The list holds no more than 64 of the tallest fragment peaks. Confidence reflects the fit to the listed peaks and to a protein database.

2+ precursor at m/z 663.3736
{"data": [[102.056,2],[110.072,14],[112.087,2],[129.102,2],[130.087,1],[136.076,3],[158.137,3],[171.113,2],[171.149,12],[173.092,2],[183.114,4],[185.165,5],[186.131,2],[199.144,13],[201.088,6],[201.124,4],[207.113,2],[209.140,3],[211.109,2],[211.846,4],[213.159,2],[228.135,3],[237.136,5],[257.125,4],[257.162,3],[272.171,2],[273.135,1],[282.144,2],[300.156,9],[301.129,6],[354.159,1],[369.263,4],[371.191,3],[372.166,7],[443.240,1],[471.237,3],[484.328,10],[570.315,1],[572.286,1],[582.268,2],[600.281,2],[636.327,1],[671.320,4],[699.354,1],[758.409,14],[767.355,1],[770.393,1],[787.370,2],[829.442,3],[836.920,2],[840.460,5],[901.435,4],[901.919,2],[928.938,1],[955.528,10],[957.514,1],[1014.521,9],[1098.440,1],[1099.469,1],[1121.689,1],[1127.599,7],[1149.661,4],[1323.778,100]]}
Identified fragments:
758.409	y7
829.442	y8 +A
957.514	y10 +GA
1014.521	y11 +G
1127.599	y12 +I
199.144	b2 +VV
129.102	y1-H2O
130.087	y1-NH3
371.191	y7-NH3^2+
171.149	a2
102.056	immonium E
Interpretation: VVIGGAAPGQSELK
Probability: 0.90
Chemical formula: C58H100N16O19; Calculated mass: 1324.7351 Da; Explained intensity: 20%; Backbone bonds with an ion: 5 of 13; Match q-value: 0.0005; From protein: 4-deoxy-L-threo-5-hexosulose-uronate ketol-isomerase (kduI, P50843); Precursor neutral mass: 1324.733 Da; Order not shown by the fragments: G5-A6, P8-K14

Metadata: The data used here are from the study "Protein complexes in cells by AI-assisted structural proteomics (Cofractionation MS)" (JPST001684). Derived from Bacillus subtilis subsp. subtilis str. 168. Sample details: strain: 168. The protease used was trypsin. The measurements were made on Q Exactive.